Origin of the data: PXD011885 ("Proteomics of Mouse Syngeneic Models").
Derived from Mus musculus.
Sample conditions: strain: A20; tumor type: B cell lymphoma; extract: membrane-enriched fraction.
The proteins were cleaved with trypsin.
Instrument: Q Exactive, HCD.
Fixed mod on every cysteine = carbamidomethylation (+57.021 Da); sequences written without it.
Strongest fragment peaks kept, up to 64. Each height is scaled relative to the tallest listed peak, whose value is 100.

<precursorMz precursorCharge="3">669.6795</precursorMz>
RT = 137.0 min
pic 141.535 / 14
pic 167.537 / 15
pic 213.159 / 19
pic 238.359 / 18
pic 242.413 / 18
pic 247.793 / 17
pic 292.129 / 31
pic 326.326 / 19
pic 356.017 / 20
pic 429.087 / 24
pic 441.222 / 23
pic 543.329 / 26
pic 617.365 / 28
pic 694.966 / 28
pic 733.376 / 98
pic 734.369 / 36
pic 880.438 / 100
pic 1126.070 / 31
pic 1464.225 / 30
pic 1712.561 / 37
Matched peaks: 213.159 is b2, 617.365 is b5, 733.376 is y6, 880.438 is y7
First choice: LVYQIFDTFFSEQIEK
Assignment confidence: 0.90
Mods: none
Chemical formula: C96H139N19O28
Error: +6.5 ppm
Matched intensity: 39%
Bonds covered: 4 of 15
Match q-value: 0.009